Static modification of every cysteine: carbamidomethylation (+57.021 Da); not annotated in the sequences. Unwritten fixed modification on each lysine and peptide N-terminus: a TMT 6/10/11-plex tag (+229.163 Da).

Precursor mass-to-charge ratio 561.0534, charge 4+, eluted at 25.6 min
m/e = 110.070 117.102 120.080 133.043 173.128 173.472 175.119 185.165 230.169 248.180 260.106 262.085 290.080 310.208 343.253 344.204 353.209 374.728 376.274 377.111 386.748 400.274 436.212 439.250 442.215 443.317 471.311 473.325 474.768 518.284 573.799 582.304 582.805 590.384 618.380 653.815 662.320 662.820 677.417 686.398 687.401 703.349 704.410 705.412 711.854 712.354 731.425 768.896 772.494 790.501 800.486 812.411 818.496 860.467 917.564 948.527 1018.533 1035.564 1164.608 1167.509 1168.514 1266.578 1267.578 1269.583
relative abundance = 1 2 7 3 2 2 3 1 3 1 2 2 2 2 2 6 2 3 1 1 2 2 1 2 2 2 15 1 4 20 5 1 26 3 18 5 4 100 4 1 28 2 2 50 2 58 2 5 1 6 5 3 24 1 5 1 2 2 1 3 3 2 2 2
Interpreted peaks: [(175.119, "y1 +R"), (310.208, "y3^2 +SK"), (374.728, "y4^2 +E"), (439.250, "y5^2 +E"), (948.527, "y6 +A"), (474.768, "y6^2"), (1035.564, "y7 +S"), (518.284, "y7^2"), (1164.608, "y8 +E"), (582.805, "y8^2"), (662.820, "y9^2 +C"), (442.215, "y9^3"), (712.354, "y10^2 +V"), (768.896, "y11^2 +I"), (812.411, "y12^2 +S"), (343.253, "b1 +I"), (400.274, "b2 +G"), (471.311, "b3 +A"), (618.380, "b4 +F"), (705.412, "b5 +S"), (818.496, "b6 +I"), (917.564, "b7 +V"), (731.425, "y4-NH3"), (860.467, "y5-NH3"), (1018.533, "y7-NH3"), (573.799, "y8-H2O^2"), (653.815, "y9-H2O^2"), (703.349, "y10-H2O^2"), (687.401, "b5-H2O"), (800.486, "b6-H2O"), (443.317, "a3"), (590.384, "a4"), (677.417, "a5"), (790.501, "a6"), (260.106, "int VC"), (262.085, "int CE-CO"), (290.080, "int CE"), (377.111, "int CES"), (120.080, "imm F"), (133.043, "imm C(cam)"), (230.169, "tag ion")]
Shortlist:
1. IGAFSIVCESAEESKR - secure
Modifications: only the fixed ones | Error: -1.4 ppm | Matched intensity: 90% | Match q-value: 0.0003 | Precursor neutral mass: 2240.184 Da

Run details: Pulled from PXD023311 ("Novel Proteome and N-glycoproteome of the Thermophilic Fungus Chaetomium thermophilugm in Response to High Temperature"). Sample: Thermochaetoides thermophila. The sample: strain: CGMCC 3.17990; material: mycelium; medium: CCM medium; time: 3 days growth; temperature: 30, 50 and 55 °C mixed in one TMT set; fraction: 6. The peptides result from digestion with trypsin. The instrument in this experiment was Q Exactive Plus; ions were fragmented by HCD.